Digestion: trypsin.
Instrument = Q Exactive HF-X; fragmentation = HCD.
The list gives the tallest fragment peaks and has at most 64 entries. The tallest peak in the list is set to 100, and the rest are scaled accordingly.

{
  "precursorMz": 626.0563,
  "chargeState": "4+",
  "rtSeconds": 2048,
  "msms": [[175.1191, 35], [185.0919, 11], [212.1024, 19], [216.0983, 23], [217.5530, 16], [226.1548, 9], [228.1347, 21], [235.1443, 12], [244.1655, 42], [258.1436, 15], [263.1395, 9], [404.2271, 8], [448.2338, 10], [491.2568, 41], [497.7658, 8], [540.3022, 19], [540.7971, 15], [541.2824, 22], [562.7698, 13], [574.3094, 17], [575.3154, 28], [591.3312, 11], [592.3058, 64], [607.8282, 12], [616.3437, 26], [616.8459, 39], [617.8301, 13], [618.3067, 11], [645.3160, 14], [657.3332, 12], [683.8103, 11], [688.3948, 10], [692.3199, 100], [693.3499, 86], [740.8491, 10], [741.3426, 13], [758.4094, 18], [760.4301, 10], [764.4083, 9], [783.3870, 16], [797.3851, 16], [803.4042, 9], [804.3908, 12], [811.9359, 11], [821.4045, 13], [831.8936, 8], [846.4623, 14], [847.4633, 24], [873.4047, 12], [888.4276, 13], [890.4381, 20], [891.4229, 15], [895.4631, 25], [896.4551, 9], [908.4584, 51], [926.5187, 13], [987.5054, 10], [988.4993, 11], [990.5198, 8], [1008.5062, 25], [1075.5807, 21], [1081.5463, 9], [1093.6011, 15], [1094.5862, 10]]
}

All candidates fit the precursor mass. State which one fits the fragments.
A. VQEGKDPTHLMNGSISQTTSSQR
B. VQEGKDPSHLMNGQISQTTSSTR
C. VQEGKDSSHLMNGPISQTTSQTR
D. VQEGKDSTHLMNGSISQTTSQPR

Option: C; peptide: VQEGKDSSHLMNGPISQTTSQTR.

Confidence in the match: 99%
Assignments: y1 175.1191; int. SQ 216.0983; b2 228.1347; b5-NH3++ 263.1395; y3 404.2271; y4 491.2568; y5 592.3058; y12++ 645.3160; b6 657.3332; b13-NH3++ 683.8103; b13++ 692.3199; y6 693.3499; b14++ 740.8491; b15++ 797.3851; y7-H2O 803.4042; y7-NH3 804.3908; y7 821.4045; b16-H2O++ 831.8936; y8-H2O 890.4381; y8-NH3 891.4229; y8 908.4584; b10 1081.5463
Further peaks fit a co-eluting peptide: GISVHISNAEPK (2+, m/z 626.34): y2 244.1655; b3 258.1436; y7 758.4094; y8 895.4631; b10 1008.5062